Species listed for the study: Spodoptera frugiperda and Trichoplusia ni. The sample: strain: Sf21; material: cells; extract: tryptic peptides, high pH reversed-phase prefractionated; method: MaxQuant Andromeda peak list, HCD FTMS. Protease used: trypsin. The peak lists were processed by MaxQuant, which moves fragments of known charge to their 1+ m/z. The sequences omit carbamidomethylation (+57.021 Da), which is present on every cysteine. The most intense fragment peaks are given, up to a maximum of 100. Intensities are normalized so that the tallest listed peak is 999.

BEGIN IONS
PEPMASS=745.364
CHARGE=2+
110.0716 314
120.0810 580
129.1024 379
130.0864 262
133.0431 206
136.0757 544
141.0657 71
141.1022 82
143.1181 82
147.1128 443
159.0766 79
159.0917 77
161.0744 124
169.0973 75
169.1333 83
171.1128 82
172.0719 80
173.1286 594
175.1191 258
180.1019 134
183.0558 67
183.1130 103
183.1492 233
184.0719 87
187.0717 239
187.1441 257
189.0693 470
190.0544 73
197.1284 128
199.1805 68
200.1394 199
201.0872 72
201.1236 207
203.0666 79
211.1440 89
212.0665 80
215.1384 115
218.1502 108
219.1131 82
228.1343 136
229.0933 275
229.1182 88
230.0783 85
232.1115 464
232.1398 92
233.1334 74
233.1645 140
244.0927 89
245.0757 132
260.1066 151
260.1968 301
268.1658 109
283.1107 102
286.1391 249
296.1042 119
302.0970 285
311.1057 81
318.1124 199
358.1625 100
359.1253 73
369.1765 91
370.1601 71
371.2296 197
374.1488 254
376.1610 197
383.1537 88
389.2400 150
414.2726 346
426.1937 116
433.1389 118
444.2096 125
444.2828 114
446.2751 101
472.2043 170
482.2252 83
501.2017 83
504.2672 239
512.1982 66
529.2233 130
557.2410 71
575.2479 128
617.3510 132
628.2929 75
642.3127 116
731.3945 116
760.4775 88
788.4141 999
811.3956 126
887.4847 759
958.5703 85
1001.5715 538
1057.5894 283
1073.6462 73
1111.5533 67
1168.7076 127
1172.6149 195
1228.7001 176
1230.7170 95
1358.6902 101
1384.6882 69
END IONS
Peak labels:
m/z 147.1128: y_1 +K
m/z 260.1968: y_2 +L
m/z 389.2400: y_3 +E
m/z 504.2672: y_4 +D
m/z 617.3510: y_5 +L
m/z 731.3945: y_6 +N
m/z 788.4141: y_7 +G
m/z 887.4847: y_8 +V
m/z 1057.5894: y_10 +GL
m/z 1172.6149: y_11 +D
m/z 1358.6902: y_13 +GE
m/z 189.0693: b_2 +MG
m/z 318.1124: b_3 +E
m/z 433.1389: b_4 +D
m/z 129.1024: y_1-H2O
m/z 130.0864: y_1-NH3
m/z 371.2296: y_3-H2O
m/z 161.0744: a_2
m/z 286.1391: DGL internal
m/z 302.0970: GED internal
m/z 358.1625: LDE internal
m/z 472.2043: NLDE internal
Call: MGEDGLVGNLDELK (almost certain)
Calculated mass: 1488.7130 Da
Bonds covered: 12 of 13
Neutral mass: 1488.713 Da